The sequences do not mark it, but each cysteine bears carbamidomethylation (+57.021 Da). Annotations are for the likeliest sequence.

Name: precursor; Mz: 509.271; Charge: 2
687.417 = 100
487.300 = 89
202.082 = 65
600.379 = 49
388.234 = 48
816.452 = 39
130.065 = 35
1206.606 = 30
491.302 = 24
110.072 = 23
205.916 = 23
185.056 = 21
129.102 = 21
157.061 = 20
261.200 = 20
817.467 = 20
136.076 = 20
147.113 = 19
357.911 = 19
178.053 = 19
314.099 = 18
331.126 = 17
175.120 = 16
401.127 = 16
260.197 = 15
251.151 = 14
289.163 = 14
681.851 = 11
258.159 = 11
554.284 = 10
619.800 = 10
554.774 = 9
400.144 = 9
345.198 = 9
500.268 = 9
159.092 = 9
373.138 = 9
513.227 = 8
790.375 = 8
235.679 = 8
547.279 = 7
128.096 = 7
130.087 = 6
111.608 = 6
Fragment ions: y1 (175.120) | y2 (289.163) | y3 (388.234) | y4 (487.300) | y5 (600.379) | y6 (687.417) | y7 (816.452) | b2 (202.082) | b3 (331.126) | b2-NH3 (185.056) | b3-NH3 (314.099) | b4-H2O (400.144) | b4-NH3 (401.127) | b5-H2O (513.227) | parent-H2O²⁺ (500.268)
Hits: {"SNESLVVNR": "very high"}
Molecular formula: C41H72N14O16
Monoisotopic mass: 1016.5251 Da
Intensity explained: 54%
Bonds covered: 7 of 8
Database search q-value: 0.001
Protein: Lamina-associated polypeptide 2, isoforms beta/gamma (TMPO, P42167)
Taxon: Homo sapiens
Precursor neutral mass: 1016.527 Da
Residues the ladder does not order: S1-N2

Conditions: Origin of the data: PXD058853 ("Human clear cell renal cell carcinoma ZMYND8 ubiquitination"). The sample was prepared from Homo sapiens. Sample details: strain: HEK293T; material: cell lysate immunoprecipitate; genotype: overexpression of tagged ZMYND8, ubiquitin and SPOP. The proteins underwent trypsin digestion. Data acquired on LTQ Orbitrap Elite. These are deconvoluted peaks, so an ion of higher charge, the precursor included, can appear at its 1+ m/z.